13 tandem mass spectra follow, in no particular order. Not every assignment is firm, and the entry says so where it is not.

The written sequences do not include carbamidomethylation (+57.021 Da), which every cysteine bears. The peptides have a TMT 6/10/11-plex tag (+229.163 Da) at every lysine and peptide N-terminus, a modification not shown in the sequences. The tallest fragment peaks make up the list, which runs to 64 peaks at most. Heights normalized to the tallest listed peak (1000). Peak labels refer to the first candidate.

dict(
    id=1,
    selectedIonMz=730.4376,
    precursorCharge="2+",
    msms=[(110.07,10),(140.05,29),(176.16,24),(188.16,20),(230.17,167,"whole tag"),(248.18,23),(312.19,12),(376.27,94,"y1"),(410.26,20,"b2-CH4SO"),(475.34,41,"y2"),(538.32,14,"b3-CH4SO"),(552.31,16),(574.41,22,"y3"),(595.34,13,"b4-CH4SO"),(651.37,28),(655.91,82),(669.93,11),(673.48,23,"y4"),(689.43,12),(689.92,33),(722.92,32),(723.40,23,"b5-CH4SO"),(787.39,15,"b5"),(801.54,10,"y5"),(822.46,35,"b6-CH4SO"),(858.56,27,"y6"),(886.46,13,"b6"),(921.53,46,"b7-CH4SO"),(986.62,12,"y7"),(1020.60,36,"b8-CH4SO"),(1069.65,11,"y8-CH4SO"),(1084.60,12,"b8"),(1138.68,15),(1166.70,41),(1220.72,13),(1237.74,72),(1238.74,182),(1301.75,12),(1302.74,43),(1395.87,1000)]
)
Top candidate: PM[+15.9949]QGQVVVK (more likely than not) / P[+15.9949]MQGQVVVK (less likely)
Same sequence; the site is what is uncertain.

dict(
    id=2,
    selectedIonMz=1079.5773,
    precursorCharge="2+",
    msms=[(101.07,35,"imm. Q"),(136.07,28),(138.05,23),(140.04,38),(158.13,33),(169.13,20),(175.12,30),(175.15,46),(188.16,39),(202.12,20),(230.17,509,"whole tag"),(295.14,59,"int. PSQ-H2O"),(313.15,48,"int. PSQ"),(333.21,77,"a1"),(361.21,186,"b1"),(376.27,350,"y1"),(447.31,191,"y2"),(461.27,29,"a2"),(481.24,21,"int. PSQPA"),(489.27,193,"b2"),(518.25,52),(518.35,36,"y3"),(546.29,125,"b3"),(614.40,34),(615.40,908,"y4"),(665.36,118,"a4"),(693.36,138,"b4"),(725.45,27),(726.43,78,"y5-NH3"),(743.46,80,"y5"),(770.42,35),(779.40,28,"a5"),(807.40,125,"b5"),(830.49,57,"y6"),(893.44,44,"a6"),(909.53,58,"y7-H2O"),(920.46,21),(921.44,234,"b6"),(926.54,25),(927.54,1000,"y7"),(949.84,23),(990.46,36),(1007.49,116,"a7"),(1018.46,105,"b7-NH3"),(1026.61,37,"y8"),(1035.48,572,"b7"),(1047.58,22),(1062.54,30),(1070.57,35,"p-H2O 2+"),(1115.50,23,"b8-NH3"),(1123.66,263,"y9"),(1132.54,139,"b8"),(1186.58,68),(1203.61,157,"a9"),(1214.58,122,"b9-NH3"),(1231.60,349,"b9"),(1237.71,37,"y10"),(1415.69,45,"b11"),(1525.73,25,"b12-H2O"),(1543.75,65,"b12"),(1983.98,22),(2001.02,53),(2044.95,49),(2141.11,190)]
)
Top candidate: MQGFNNNPVPSQPAAK (almost certain)

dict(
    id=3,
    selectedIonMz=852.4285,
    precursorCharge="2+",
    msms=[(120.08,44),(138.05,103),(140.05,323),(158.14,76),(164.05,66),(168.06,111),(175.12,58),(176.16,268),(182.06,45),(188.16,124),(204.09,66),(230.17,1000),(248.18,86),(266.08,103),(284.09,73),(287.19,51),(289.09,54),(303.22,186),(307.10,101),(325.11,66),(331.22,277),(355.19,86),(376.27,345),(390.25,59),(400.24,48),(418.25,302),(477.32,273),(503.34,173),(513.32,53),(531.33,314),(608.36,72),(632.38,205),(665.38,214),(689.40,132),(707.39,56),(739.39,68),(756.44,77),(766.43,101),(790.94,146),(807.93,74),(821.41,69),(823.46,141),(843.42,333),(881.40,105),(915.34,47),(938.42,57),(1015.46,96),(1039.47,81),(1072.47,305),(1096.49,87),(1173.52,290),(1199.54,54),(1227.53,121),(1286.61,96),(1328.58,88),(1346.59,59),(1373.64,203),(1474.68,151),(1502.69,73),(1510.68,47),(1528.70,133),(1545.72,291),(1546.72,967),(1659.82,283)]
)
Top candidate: unassigned

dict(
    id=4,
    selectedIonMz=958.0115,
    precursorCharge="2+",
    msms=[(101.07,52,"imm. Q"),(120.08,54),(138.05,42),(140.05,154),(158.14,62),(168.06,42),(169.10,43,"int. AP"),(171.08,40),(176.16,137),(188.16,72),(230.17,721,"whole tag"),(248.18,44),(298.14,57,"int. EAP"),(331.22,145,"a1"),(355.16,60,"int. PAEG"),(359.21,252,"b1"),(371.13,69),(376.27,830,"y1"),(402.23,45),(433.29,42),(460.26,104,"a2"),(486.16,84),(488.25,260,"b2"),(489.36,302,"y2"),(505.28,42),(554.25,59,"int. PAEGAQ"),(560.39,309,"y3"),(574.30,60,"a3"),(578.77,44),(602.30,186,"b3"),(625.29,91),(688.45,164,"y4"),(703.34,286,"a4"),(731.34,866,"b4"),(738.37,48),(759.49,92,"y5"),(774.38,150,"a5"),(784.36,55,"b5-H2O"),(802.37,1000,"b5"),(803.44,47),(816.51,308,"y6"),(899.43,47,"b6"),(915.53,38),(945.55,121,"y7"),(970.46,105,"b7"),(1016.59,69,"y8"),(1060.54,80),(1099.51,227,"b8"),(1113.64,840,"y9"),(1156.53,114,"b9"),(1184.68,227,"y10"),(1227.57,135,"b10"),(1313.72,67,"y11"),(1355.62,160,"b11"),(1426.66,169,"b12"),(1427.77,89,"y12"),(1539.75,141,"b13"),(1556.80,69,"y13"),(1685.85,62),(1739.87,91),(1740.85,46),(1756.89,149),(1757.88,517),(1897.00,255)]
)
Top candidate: EENEAPAEGAQAIK (almost certain)

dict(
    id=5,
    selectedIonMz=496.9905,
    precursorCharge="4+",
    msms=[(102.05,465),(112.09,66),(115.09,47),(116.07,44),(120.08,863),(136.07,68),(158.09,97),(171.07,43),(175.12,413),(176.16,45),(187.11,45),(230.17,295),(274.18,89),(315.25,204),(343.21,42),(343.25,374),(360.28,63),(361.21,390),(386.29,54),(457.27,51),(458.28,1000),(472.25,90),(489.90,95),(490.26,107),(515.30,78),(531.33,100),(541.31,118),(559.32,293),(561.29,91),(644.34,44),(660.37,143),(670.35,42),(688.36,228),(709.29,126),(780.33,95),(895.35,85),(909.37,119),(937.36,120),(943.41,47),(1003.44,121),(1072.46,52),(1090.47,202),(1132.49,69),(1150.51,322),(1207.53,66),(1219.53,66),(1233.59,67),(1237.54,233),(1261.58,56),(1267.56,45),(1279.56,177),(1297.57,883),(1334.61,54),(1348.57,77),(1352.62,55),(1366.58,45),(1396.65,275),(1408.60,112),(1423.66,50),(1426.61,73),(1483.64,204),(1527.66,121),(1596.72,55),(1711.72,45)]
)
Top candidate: no confident match

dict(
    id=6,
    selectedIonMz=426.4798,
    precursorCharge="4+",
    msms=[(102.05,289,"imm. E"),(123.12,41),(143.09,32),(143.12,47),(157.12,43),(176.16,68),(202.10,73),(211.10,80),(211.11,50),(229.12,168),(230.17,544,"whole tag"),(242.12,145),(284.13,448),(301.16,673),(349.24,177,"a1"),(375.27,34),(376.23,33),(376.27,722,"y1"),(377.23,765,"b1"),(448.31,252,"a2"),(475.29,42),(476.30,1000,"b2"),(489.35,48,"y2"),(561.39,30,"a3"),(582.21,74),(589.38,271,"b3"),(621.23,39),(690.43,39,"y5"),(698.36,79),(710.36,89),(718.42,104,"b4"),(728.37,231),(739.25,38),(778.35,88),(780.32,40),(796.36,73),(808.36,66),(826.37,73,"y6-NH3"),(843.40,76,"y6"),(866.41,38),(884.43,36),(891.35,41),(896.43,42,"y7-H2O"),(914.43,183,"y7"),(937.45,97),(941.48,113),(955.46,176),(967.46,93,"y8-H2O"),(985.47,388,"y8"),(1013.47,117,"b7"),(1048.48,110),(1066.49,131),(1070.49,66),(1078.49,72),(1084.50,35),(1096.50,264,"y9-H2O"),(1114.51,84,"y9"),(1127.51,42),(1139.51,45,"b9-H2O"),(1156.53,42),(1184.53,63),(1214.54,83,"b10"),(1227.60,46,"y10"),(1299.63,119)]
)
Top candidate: FVLEAADSGGLK plus a calcium ion in place of two protons (+37.947 Da), site not determined (highly likely)

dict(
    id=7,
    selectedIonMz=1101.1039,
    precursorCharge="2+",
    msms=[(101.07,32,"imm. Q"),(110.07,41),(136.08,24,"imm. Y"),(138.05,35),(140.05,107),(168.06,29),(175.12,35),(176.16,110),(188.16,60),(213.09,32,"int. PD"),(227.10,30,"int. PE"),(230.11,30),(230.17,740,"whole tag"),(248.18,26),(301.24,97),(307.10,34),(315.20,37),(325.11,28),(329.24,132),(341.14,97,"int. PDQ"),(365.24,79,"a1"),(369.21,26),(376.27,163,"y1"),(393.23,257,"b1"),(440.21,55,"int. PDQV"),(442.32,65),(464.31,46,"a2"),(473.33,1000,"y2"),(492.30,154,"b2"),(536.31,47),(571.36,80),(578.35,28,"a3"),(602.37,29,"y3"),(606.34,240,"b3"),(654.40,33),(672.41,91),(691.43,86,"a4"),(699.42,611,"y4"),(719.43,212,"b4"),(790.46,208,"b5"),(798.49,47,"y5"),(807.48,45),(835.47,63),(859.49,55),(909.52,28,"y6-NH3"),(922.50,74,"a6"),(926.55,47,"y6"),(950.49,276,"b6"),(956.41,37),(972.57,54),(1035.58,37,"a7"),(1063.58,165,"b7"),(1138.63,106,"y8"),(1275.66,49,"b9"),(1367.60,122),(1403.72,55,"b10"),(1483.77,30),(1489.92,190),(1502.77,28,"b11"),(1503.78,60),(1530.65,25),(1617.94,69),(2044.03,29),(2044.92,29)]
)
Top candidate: YVNLACLPDQVPEPK (more likely than not)

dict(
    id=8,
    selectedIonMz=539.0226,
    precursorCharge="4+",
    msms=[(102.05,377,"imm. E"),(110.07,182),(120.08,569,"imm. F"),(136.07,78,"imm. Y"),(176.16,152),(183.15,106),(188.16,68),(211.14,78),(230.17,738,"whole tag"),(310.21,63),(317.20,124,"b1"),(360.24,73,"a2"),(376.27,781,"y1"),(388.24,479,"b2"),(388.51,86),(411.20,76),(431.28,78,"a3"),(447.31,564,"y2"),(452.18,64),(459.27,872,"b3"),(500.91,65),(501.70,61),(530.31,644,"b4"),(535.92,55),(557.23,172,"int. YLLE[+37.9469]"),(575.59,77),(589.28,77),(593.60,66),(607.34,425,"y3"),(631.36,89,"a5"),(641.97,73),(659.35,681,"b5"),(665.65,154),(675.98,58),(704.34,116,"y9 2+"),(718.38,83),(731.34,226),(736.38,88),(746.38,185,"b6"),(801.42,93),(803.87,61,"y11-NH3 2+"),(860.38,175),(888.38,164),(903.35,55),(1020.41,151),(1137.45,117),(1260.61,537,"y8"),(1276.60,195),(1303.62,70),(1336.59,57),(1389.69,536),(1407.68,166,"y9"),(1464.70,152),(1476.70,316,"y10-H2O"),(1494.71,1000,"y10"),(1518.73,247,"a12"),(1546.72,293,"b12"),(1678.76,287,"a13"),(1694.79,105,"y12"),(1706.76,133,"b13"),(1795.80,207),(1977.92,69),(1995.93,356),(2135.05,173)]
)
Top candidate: SAAAESFPYLLECAK + a calcium ion in place of two protons (+37.947 Da) (site open) (highly likely)

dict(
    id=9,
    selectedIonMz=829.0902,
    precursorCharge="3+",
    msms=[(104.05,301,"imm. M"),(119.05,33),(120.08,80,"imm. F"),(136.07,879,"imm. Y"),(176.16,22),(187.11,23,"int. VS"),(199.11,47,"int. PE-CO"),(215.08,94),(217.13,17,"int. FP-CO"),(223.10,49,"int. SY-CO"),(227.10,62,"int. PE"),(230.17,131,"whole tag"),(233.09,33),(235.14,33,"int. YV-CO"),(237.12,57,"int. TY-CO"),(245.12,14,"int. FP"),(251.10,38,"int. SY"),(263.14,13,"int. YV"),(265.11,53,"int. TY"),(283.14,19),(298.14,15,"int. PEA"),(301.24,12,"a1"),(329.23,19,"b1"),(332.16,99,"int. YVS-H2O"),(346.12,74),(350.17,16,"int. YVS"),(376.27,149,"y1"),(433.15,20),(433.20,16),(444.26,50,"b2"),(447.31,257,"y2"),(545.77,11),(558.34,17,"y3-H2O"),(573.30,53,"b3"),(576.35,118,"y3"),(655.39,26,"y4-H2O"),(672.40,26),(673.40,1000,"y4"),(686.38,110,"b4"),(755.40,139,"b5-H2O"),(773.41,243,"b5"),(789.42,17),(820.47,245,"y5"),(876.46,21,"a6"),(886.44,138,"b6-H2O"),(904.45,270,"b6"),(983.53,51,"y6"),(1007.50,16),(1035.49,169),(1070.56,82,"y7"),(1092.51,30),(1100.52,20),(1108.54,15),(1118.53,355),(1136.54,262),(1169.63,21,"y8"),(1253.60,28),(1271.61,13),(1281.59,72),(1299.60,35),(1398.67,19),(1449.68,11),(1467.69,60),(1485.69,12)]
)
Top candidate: VDELSMM[+15.9949]TYVSYFPEAK as its M+1 isotope (almost certain)

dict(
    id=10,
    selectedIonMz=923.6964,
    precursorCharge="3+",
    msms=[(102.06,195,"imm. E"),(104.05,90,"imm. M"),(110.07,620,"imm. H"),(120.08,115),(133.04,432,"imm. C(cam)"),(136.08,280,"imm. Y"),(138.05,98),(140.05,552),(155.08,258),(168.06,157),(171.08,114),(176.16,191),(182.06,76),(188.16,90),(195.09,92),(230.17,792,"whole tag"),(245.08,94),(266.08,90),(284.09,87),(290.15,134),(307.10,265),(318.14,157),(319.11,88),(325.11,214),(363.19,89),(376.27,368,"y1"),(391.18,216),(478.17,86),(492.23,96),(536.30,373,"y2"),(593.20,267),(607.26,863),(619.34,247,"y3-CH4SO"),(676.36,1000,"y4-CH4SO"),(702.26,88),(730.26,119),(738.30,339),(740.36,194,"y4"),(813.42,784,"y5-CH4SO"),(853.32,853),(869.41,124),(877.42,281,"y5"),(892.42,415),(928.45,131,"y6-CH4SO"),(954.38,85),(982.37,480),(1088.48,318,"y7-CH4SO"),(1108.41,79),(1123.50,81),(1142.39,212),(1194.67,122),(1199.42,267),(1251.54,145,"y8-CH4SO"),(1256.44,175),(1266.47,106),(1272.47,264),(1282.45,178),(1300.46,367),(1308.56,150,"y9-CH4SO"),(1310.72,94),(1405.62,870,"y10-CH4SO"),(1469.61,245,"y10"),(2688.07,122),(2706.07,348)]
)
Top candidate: CTDMDECGTPGYCDHGM[+15.9949]CK as its M+1 isotope (more likely than not)

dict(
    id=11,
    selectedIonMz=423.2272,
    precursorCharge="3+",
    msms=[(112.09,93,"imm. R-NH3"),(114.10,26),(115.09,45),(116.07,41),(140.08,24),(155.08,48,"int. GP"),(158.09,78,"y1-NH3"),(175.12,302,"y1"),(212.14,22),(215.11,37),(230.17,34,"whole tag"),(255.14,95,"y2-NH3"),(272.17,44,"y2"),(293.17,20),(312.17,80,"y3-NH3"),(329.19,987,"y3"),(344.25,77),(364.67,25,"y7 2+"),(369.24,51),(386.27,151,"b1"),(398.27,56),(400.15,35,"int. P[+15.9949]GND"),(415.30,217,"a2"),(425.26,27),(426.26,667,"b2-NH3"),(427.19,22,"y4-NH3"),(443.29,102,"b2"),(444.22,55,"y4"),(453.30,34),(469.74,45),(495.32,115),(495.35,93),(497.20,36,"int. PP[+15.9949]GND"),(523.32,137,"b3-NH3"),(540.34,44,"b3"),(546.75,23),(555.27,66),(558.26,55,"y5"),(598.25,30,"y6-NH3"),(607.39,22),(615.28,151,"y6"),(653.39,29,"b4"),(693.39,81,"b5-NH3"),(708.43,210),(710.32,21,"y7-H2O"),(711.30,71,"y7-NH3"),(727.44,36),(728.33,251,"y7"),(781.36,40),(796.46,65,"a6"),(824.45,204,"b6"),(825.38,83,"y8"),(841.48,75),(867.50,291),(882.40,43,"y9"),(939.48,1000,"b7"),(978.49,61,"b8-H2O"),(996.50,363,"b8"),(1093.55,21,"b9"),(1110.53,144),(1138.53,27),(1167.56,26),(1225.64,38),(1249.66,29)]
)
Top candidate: RGPP[+15.9949]GNDGPR (highly likely)

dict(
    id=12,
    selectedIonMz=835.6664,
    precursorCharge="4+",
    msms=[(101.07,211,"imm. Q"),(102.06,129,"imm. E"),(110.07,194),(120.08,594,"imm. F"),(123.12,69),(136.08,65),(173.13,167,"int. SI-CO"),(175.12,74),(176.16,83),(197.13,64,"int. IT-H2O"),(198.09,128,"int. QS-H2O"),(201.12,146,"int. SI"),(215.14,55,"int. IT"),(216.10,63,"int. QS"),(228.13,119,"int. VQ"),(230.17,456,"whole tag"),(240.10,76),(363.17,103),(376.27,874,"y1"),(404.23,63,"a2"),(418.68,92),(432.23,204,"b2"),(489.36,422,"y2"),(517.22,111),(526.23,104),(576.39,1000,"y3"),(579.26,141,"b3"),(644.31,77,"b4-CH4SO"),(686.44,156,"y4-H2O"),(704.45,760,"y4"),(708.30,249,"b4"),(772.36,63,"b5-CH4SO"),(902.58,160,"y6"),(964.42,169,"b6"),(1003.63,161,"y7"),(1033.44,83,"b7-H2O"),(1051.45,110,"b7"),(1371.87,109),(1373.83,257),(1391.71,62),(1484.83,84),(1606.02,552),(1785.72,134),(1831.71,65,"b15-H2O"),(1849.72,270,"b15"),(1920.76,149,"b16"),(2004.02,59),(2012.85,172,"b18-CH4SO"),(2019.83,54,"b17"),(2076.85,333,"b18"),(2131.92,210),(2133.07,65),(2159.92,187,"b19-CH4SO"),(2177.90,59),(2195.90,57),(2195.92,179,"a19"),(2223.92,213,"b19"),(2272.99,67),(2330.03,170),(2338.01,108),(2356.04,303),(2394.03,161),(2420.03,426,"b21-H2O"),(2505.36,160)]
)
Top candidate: SDM[+15.9949]EQQSIEGASTSDAVGFITVVQSLK with a potassium ion in place of a proton (+37.956 Da) (unlocalised) (highly likely)

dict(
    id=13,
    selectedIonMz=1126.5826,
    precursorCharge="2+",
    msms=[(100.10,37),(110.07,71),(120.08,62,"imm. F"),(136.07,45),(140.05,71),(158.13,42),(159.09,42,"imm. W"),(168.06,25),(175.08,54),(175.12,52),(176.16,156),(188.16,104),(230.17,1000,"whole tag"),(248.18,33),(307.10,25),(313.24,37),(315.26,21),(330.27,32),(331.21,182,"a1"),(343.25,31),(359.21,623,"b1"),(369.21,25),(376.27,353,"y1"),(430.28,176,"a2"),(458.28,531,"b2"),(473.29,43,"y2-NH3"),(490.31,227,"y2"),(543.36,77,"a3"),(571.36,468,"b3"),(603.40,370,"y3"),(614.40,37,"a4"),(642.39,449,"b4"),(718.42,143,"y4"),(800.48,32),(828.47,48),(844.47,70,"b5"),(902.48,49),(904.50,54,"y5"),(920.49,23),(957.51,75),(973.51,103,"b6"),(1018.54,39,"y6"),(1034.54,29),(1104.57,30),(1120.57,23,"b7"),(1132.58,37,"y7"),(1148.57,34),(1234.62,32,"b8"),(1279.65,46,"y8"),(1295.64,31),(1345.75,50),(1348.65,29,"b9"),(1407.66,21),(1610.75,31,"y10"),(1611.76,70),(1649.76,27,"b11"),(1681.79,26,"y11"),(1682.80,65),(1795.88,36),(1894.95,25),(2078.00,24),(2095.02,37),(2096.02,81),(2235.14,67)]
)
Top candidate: EVLAW[+15.9949]EFNNWDLNK (more likely than not)

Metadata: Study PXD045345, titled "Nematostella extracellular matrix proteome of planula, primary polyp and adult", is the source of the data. Sample: Nematostella vectensis. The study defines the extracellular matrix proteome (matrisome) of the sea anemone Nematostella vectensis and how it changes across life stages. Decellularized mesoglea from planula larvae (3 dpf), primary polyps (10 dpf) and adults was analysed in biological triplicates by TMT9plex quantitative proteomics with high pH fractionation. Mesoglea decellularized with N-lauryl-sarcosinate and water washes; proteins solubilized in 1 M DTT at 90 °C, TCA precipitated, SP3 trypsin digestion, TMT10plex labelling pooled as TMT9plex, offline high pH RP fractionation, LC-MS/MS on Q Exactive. The proteins underwent trypsin digestion. Recorded on Q Exactive.